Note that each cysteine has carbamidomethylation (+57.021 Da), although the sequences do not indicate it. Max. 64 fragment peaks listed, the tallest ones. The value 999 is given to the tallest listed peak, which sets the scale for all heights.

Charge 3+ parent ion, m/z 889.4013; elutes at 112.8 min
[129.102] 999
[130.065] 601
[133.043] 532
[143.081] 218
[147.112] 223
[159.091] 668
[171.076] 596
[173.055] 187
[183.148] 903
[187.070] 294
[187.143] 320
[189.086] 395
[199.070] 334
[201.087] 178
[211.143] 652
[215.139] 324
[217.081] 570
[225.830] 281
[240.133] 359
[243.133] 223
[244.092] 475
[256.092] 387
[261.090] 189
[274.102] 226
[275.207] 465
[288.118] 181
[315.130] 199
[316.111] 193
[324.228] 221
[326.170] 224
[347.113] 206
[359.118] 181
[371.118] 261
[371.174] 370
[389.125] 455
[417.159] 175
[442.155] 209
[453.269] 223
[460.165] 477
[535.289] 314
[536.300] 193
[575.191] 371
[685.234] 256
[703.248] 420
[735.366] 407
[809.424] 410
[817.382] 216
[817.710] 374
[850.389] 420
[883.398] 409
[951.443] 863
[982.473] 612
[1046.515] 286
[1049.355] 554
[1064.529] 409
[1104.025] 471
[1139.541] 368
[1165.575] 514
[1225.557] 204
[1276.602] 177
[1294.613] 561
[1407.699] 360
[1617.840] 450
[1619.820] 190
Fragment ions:
147.112	y1
275.207	y2
535.289	y4
735.366	y6
850.389	y7
951.443	y8
1064.529	y9
1165.575	y10
1294.613	y11
1407.699	y12
1617.840	y14
809.424	y14^2+
982.473	y16^2+
1046.515	y17^2+
1104.025	y18^2+
1139.541	y19^2+
1225.557	y21^2+
217.081	b2
274.102	b3
389.125	b4
460.165	b5
575.191	b6
703.248	b7
1049.355	b9
129.102	y1-18
1276.602	y11-18
199.070	b2-18
256.092	b3-18
371.118	b4-18
442.155	b5-18
685.234	b7-18
189.086	a2
883.398	prec-18^3+
173.055	internal GD
183.148	internal PL-28
187.070	internal DA
187.143	internal TL-28
201.087	internal AE
211.143	internal PL
215.139	internal TL
243.133	internal LE
244.092	internal DQ
261.090	internal EM
288.118	internal TDA
315.130	internal ADQ
316.111	internal DAE
324.228	internal PLL
347.113	internal WC
359.118	internal GDAD
371.174	internal CPL
417.159	internal TDAE
453.269	internal PLLE
133.043	Imm-C(cam)
159.091	Imm-W
Match: N(deam)TGDADQWCPLLETLTDAEMEKK (secure, 99%)
Calculated mass: 2665.1887 Da
Share of listed intensity explained: 86%
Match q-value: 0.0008
Precursor neutral mass: 2665.182 Da
Residues whose order the peaks leave open: N1-T2, W8-C9, P10-L11, A18-E19, M20-E21

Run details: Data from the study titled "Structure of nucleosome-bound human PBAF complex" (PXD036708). Source species: Homo sapiens. Sample conditions: strain: Expi293F; material: purified recombinant PBAF complex bound to acetylated nucleosome; treatment: DSS cross-linking with ADP-BeF3. Digestion was done with trypsin. Note that the data were acquired on Q Exactive with HCD fragmentation.